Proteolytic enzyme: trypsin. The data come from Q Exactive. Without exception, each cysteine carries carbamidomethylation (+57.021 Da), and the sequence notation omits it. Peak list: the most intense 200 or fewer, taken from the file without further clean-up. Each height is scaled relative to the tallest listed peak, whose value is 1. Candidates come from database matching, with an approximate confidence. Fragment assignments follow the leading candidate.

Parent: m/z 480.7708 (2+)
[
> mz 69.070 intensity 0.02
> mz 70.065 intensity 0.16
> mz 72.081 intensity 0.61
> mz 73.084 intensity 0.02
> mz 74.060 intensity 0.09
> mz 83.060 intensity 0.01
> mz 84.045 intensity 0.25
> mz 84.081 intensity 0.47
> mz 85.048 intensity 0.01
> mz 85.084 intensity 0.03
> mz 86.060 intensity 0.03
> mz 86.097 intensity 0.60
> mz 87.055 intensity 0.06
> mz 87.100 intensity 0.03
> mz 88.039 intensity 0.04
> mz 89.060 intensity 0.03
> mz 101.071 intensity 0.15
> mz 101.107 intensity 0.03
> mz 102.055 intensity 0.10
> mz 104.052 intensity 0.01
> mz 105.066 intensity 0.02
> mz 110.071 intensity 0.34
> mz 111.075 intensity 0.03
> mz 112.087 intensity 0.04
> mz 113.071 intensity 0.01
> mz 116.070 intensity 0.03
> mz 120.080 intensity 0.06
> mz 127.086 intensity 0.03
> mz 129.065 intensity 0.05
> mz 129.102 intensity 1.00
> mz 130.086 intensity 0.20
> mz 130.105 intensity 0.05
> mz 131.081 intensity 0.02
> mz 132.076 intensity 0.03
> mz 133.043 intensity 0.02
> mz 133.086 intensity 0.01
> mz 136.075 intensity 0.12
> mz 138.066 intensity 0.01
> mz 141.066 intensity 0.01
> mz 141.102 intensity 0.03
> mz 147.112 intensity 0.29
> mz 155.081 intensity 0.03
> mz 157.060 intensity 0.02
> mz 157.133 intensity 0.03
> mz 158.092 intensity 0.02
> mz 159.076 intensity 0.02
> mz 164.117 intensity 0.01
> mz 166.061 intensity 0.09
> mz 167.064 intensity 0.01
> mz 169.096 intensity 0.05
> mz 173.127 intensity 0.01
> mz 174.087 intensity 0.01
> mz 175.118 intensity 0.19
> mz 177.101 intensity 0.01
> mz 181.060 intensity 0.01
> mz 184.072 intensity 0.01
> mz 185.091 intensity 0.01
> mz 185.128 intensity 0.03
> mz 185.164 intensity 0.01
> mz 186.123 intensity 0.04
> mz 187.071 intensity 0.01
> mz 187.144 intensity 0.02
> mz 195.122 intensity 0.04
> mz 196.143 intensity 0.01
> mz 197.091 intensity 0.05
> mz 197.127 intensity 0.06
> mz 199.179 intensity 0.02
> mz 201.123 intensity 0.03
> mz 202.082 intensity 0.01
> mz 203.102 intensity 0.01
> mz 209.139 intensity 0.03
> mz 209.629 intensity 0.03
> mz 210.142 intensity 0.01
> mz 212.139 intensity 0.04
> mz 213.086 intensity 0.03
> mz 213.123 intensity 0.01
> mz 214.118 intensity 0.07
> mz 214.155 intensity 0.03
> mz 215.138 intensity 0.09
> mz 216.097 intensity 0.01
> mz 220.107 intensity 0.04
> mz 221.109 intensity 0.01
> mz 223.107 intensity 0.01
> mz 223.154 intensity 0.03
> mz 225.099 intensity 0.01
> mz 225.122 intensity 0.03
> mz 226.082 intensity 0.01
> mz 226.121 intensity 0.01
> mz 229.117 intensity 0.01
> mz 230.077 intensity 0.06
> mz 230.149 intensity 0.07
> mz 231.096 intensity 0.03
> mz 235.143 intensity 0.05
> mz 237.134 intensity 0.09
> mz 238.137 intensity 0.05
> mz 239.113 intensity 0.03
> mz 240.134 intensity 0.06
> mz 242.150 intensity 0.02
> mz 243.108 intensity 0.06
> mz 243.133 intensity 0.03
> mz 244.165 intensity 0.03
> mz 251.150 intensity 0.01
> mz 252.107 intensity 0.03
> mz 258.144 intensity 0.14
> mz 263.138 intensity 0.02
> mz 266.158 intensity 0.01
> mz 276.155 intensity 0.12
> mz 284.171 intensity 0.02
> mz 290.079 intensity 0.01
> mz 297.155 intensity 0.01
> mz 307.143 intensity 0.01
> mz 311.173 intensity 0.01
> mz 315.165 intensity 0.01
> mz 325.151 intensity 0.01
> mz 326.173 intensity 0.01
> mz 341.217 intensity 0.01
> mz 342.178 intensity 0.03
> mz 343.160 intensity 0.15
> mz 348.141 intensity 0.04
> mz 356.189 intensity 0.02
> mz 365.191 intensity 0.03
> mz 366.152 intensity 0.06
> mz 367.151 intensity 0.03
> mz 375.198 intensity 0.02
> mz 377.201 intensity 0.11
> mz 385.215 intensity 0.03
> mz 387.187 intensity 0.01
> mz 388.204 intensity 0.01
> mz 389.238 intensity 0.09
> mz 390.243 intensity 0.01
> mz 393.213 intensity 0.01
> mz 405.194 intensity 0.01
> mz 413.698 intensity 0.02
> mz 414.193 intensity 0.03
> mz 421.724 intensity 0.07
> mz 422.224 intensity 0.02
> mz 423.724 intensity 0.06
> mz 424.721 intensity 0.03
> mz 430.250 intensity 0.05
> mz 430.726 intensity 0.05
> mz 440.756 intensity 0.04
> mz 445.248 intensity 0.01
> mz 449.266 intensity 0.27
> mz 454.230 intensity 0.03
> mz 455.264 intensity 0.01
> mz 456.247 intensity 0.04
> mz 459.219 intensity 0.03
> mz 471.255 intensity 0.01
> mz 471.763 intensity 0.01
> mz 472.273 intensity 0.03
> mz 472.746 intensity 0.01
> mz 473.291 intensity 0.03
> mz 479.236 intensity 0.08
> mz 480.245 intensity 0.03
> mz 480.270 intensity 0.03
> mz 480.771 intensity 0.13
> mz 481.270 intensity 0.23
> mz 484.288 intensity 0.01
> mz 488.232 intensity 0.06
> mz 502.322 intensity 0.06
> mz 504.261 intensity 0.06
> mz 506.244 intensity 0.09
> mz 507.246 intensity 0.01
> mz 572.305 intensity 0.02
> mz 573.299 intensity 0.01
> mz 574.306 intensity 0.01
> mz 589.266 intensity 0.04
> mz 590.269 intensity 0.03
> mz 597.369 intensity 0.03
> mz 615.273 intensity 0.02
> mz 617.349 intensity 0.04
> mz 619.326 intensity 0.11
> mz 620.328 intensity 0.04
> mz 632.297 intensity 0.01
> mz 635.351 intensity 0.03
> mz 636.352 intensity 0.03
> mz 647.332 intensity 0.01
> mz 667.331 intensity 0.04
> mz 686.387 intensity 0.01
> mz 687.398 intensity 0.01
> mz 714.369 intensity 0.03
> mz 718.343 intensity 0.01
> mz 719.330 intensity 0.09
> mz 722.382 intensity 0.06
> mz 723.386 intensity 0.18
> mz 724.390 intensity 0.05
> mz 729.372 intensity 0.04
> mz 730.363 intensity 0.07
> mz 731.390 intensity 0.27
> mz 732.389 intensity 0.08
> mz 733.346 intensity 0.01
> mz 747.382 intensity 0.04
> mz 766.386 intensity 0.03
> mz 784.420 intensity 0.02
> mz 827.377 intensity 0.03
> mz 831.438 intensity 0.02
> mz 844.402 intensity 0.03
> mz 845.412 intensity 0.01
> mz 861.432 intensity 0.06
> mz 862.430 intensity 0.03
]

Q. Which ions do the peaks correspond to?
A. 147.112 -> y1; 276.155 -> y2; 389.238 -> y3; 502.322 -> y4; 617.349 -> y5; 731.390 -> y6; 430.250 -> y7²⁺; 230.149 -> b2; 459.219 -> b4; 572.305 -> b5; 129.102 -> y1-H2O; 130.086 -> y1-NH3; 258.144 -> y2-H2O; 714.369 -> y6-NH3; 212.139 -> b2-H2O; 213.123 -> b2-NH3; 74.060 -> a1; 471.763 -> prec-H2O²⁺; 480.771 -> prec²⁺; 343.160 -> NDI internal; 456.247 -> NDIL internal; 471.255 -> KNDI internal; 84.045 -> imm E-H2O; 84.081 -> imm K-NH3; 86.097 -> imm L/I; 87.055 -> imm N; 88.039 -> imm D; 101.107 -> imm K; 102.055 -> imm E; 85.048 -> imm E-H2O iso1; 85.084 -> imm K-NH3 iso1; 87.100 -> imm L/I iso1; 130.105 -> y1-H2O iso1; 390.243 -> y3 iso1; 732.389 -> y6 iso1

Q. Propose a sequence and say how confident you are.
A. TKNDILEK
Reliability: 99%
Probably mixed in: VNQLETEK [z=2] - 214.118 -> b2; 342.178 -> b3; 377.201 -> y3; 455.264 -> b4; 506.244 -> y4; 619.326 -> y5; 747.382 -> y6; 861.432 -> y7